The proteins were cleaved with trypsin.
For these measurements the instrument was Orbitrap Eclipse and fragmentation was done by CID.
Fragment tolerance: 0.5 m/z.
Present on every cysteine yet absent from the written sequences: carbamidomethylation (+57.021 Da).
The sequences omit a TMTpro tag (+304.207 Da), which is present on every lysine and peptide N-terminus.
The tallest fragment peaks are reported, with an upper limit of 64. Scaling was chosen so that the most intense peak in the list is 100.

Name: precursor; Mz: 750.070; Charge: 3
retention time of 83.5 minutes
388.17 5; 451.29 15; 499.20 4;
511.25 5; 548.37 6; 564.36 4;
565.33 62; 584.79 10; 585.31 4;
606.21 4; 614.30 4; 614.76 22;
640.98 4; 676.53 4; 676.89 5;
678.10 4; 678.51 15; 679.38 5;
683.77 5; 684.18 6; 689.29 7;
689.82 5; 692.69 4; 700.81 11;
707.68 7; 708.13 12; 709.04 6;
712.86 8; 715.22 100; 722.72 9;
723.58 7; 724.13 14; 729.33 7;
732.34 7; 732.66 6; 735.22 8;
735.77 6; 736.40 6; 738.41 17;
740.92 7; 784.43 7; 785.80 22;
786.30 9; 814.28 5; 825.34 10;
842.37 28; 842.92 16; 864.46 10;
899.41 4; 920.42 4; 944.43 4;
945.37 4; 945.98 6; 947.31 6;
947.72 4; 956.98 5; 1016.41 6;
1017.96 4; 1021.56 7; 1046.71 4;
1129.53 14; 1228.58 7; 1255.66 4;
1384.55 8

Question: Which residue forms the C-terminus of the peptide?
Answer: The residue is lysine (K).

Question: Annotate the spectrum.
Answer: y1 +K = 451.29; y2 +N = 565.33; y3 +I = 678.51; y4 +W = 864.46; y7 2+ +FSE = 614.76; b4 = 738.41; b5 +S = 825.34; b7 +PV = 1021.56; b7 2+ = 511.25; b8 2+ +F = 584.79; b9 +S = 1255.66; b10 +E = 1384.55; b11 2+ +W = 785.80; b12 2+ +I = 842.37; b13 2+ +N = 899.41; y2-NH3 = 548.37; y3 iso1 = 679.38

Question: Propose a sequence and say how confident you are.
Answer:
1. GM[Oxidation]TQSPVFSEWINK: almost certain

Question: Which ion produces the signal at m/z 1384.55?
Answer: The peak at m/z 1384.55 is assigned to b10, which represents the first 10 residues (GMTQSPVFSE), charge 1+.

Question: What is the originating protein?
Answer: Phage tail protein (KY5_5460c, A0A291QFY7), residues 69 to 82.

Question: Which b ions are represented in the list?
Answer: b4, b5, b7, b8, b9, b10, b11, b12 and b13.

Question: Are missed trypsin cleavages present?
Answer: There are none.